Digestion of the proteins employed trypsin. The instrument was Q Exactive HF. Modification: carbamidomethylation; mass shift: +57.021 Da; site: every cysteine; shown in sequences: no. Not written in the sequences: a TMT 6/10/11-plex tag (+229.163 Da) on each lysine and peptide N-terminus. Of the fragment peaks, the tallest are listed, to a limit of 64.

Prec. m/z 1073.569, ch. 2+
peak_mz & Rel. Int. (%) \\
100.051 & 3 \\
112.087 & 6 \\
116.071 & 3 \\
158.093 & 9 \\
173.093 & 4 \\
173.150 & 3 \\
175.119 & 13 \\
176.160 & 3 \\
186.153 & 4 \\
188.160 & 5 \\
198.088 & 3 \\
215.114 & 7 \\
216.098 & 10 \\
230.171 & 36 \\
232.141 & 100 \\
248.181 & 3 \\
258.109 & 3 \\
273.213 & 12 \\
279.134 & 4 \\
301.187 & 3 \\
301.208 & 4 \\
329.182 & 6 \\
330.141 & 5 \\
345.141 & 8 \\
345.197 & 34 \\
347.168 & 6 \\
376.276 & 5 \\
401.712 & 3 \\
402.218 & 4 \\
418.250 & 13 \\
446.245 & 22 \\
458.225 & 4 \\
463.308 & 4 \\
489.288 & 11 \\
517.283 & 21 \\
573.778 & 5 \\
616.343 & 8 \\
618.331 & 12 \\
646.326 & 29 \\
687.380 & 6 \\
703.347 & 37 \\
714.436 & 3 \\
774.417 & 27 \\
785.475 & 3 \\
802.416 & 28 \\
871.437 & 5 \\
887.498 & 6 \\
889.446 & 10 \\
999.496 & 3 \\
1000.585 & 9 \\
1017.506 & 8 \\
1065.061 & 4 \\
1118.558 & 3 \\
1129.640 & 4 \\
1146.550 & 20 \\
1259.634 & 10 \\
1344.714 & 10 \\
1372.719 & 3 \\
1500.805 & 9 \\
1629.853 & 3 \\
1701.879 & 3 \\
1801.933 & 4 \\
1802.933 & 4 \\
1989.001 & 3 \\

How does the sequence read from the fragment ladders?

In neutral form, the 2+ precursor at m/z 1073.569 has a mass of 2145.123 Da.

y fragments, read from the C-terminus, starting with one water and one proton (19.018):
y1 175.119: +156.101 = R
y2 232.141: +57.022 = G
y3 347.168: +115.027 = D
y ion 616.343: +269.175 = a gap that fits L/I + R (order open)
y ion 687.380: +71.037 = A
y ion 774.417: +87.037 = S
y ion 887.498: +113.081 = L/I
y ion 1000.585: +113.087 = L/I
y ion 1344.714: +344.129 = unidentified residues
y ion 1500.805: +156.091 = a gap that fits R, or G + V (order open)
y ion 1629.853: +129.048 = E
y ion 1801.933: +172.080 = a gap that fits A + T (order open)
Subtracting the last y ion from MH+: 344.20 = D with the terminal +229.16

b series from the N-terminal end, starting value H+ (1.007):
b1 345.197: +344.190 = D with the terminal +229.16
b2 446.245: +101.048 = T
b3 517.283: +71.038 = A
b4 646.326: +129.043 = E
b5 703.347: +57.021 = G
b6 802.416: +99.069 = V
b7 889.446: +87.030 = S
b8 1017.506: +128.060 = Q
b9 1146.550: +129.044 = E
b10 1259.634: +113.084 = L/I
b11 1372.719: +113.085 = L/I

These steps get as far as DTAEGVSQELLSA<gap 269.175>DGR, leaving the gaps open. L is written for L/I.

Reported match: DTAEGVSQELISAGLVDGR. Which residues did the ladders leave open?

The gap of 269.175 is GLV, calculated 269.174.
The peptide's calculated mass is 2145.112 Da.

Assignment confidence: 99%
Peak labels:
232.141  y2
703.347  b5
230.171  whole tag
345.197  b1
646.326  b4
802.416  b6
774.417  y8
446.245  b2
517.283  b3
1146.550  b9
175.119  y1
418.250  a2
618.331  a4
489.288  a3
216.098  int. SQ
889.446  b7
1344.714  y13
1259.634  b10
1500.805  y15
1000.585  y10
158.093  y1-17
345.141  int. SQE
616.343  y6
1017.506  b8
215.114  y2-17
887.498  y9
347.168  y3
687.380  y7
112.087  imm(R-17)
329.182  int. ISAG
330.141  y3-17
871.437  b7-18
1802.933  y18 isotope
458.225  int. SQEL
173.093  int. TA
1065.061  prec-17^2
1801.933  y18
999.496  b8-18
1118.558  a9
258.109  int. QE
198.088  int. SQ-18
1372.719  b11
1629.853  y16